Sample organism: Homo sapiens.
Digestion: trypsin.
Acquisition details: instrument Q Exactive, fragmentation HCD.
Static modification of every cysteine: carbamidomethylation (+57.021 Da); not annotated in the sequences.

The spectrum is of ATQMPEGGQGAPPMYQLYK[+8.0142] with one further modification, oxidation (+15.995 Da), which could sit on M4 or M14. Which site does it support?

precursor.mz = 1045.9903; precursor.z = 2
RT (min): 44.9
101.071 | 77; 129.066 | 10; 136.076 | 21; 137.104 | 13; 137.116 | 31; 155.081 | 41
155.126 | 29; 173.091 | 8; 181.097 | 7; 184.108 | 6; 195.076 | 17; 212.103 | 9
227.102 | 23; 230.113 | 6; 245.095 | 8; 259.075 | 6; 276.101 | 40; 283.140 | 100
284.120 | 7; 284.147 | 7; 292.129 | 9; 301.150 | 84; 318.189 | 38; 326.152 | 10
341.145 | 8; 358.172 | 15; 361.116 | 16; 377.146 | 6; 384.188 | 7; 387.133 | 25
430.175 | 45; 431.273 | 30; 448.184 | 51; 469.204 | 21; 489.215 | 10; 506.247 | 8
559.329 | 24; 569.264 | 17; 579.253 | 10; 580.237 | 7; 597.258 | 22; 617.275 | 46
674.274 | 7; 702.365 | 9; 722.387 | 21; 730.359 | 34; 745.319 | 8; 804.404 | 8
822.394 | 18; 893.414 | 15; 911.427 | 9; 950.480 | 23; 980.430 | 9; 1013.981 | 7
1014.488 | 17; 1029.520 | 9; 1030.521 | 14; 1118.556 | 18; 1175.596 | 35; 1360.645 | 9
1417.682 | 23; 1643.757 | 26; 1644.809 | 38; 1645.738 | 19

It is M4, and not M14, that fits b4 at 448.184, y7 at 950.480 and y10 at 1175.596. The site is M4, that is, ATQM[+15.9949]PEGGQGAPPMYQLYK[+8.0142].

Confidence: near certain, 99%
Matched peaks:
b3-H2O: 283.14
b3: 301.15
imm Q: 101.07
b4: 448.18
int. PPMYQ: 617.28
b4-H2O: 430.18
b2-H2O: 155.08
int. QM[+15.9949]: 276.10
y2: 318.19
y10: 1175.60
int. PPMYQL: 730.36
y1-H2O: 137.12
y3: 431.27
y1: 155.13
y4: 559.33
y7: 950.48
y13: 1417.68
int. PE: 227.10
y5: 722.39
imm Y: 136.08
int. PEGGQ: 469.20
y15++: 822.39
y9: 1118.56
y8-NH3: 1030.52
int. GA: 129.07
int. PPMY: 489.22
int. PPM: 326.15
int. YQ: 292.13
int. TQ-H2O: 212.10
int. PEGG: 341.15
b2: 173.09
int. M[+15.9949]P: 245.10
b4-CH4SO: 384.19
b3-NH3: 284.12
p-CH4SO++: 1013.98
b6: 674.27
int. TQM[+15.9949]: 377.15
int. TQ: 230.11